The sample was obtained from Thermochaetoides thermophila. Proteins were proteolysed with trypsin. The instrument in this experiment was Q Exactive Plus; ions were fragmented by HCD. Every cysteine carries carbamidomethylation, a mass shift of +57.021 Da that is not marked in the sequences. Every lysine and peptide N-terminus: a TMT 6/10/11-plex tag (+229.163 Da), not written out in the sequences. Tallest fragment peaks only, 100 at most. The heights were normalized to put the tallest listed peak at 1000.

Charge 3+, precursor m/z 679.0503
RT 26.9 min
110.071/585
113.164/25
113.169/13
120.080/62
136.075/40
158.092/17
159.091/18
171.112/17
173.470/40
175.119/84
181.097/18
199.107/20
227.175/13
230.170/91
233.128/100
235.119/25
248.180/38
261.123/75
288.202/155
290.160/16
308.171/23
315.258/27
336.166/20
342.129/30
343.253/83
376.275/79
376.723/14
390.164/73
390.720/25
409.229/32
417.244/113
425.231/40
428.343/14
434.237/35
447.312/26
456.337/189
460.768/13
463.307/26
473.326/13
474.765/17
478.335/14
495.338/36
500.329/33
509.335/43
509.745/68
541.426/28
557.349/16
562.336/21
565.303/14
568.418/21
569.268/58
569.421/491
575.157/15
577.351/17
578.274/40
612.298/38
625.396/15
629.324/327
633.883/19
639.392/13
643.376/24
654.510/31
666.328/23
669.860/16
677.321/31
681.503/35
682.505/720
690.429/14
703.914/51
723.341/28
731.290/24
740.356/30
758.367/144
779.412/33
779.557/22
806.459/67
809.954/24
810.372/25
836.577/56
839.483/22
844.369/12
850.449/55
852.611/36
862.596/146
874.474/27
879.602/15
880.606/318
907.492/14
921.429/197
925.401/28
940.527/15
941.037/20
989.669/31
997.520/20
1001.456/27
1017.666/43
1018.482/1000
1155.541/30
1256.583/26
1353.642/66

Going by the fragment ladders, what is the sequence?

Converting the precursor at m/z 679.0503 (3+) to neutral mass gives 2034.129 Da.

y ions: C-terminus first, starting mass water plus a proton (19.018):
y1 175.119: +156.101 = R
y2 288.202: +113.083 = L/I
y3 417.244: +129.042 = E
y5 629.324: +212.080 = a mass that would fit D + P
y6 758.367: +129.043 = E
y7 921.429: +163.062 = Y
y8 1018.482: +97.053 = P
y9 1155.541: +137.059 = H
y10 1256.583: +101.042 = T
y11 1353.642: +97.059 = P
Beyond the last y ion, up to the whole peptide (MH+): 681.49 = a stretch of undetermined residues

Reading from the N-terminal end, the b series starts at a proton (1.007):
b1 343.253: +342.246 = L/I with the terminal +229.16
b2 456.337: +113.084 = L/I
b3 569.421: +113.084 = L/I
b4 682.505: +113.084 = L/I
b5 779.557: +97.052 = P
b6 880.606: +101.049 = T
b7 1017.666: +137.060 = H

These singly charged ions give only part of the sequence: LLLLPTHPYE[212.080]ELR. Mass does not tell L from I, so L stands for either.

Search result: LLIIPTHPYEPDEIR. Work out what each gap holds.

PD weighs 212.080, for the gap of 212.080.
The whole peptide comes to 2034.135 Da, against 2034.129 measured.

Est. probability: 0.99
Peak identities:
110.071  imm H
136.075  imm Y
158.092  y1-NH3
171.112  int(PT-CO)
175.119  y1
181.097  int(PT-H2O)
199.107  int(PT)
227.175  int(LI)
230.170  intact tag
233.128  int(PY-CO)
235.119  int(HP)
261.123  int(PY)
288.202  y2
315.258  a1
336.166  int(PTH)
342.129  int(EPD)
343.253  b1
390.164  int(PYE)
417.244  y3
428.343  a2
456.337  b2
500.329  b7-H2O++
509.335  b7++
509.745  y8++
541.426  a3
569.268  y9-H2O++
569.421  b3
578.274  y9++
612.298  y5-NH3
629.324  y5
639.392  b9++
654.510  a4
677.321  y11++
682.505  b4
703.914  b10++
731.290  int(PYEPDE)
740.356  y6-H2O
758.367  y6
779.557  b5
809.954  b12++
852.611  a6
862.596  b6-H2O
874.474  b13++
880.606  b6
921.429  y7
989.669  a7
1001.456  y8-NH3
1017.666  b7
1018.482  y8
1155.541  y9
1256.583  y10
1353.642  y11